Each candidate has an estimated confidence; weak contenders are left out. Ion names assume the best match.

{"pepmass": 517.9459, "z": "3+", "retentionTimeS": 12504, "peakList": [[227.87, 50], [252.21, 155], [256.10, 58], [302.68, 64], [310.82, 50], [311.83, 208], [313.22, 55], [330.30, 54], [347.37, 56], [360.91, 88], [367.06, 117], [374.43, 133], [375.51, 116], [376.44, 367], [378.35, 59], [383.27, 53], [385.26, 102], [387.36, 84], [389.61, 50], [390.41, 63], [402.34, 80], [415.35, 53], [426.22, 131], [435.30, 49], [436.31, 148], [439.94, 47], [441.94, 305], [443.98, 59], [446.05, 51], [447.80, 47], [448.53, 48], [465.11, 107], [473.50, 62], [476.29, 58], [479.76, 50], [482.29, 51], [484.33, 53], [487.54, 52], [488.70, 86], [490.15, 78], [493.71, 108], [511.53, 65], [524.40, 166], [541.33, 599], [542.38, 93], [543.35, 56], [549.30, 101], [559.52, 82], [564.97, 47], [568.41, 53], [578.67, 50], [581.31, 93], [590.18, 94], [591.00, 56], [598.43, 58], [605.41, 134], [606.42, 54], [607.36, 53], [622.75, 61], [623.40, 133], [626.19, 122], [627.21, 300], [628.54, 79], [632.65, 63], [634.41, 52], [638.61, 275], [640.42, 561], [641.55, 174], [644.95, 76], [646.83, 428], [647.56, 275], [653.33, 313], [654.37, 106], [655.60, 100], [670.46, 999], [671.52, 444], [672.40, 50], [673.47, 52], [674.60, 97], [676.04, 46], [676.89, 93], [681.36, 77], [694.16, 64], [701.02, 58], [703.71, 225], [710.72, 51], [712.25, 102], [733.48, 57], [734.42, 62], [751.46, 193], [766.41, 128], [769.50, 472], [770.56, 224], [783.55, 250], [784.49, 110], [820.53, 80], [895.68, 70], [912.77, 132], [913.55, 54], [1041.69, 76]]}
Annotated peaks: 313.22 b2, 374.43 y3, 376.44 y9+++ or y6-H2O++, 385.26 y6++, 441.94 y7++, 511.53 y4, 524.40 b4-NH3, 541.33 b4, 542.38 b4 M+1, 590.18 b9++, 623.40 y5-NH3, 640.42 y5, 641.55 y5 M+1, 646.83 b10++, 670.46 b5, 671.52 b5 M+1, 676.89 y11++, 703.71 b11++, 751.46 y6-H2O, 769.50 y6, 770.56 y6 M+1, 783.55 b6, 784.49 b6 M+1, 1041.69 b8
Suggested sequence: [Carbamyl]-RILDEIEEHNIK (confidence 0.80); or other (confidence 0.20)
Precursor neutral mass: 1550.816 Da

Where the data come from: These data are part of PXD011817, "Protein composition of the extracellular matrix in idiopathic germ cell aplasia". The sample is from Homo sapiens. Sample conditions: material: testis decellularized extracellular matrix; clinical group: idiopathic non-obstructive azoospermia; extract: urea/thiourea/CHAPS/Zwittergent solubilized ECM proteins, tryptic FASP digest. Peptides were produced with trypsin as the protease. MS instrument: LTQ Orbitrap. The fragment scans are low resolution (about ±0.5 m/z).